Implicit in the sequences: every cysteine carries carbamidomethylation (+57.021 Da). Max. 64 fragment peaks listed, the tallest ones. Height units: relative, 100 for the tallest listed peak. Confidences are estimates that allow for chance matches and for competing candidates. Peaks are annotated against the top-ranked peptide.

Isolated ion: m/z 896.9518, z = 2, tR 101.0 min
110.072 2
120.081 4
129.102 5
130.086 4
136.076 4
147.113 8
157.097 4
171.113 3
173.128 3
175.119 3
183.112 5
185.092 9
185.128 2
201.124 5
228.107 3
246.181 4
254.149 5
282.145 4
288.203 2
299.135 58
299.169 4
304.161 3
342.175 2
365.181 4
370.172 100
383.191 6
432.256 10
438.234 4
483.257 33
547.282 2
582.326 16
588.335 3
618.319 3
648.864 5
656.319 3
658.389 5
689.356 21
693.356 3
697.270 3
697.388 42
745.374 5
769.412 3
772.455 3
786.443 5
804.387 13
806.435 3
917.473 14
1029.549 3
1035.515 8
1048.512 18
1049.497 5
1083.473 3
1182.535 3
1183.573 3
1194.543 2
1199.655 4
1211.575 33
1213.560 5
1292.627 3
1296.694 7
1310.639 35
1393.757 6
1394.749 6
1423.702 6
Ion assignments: 129.102 y1-H2O; 130.086 y1-NH3; 136.076 Y immonium; 147.113 y1; 157.097 a2; 185.092 b2; 185.128 int AI; 299.135 b3; 299.169 int NAI; 342.175 a4; 370.172 b4; 432.256 y3; 483.257 b5; 547.282 y4; 582.326 b6; 618.319 y5; 689.356 y6; 804.387 y7; 917.473 y8; 1048.512 y9; 1194.543 y10-NH3; 1211.575 y10; 1292.627 y11-H2O; 1310.639 y11
Suggested sequence: (fo)-GVNAIVYMIDAADREK
Est. probability: 90%
Elemental formula: C77H125N21O26S
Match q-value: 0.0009
Precursor neutral mass: 1791.889 Da
Order taken from the database: G1-V2, R14-E15

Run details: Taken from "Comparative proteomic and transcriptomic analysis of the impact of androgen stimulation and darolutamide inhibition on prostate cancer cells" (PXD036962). Derived from Homo sapiens. Sample details: strain: VCaP; material: prostate cancer cell line. Peptides were produced with trypsin as the protease. MS2 spectra: HCD, acquired on Q Exactive Plus.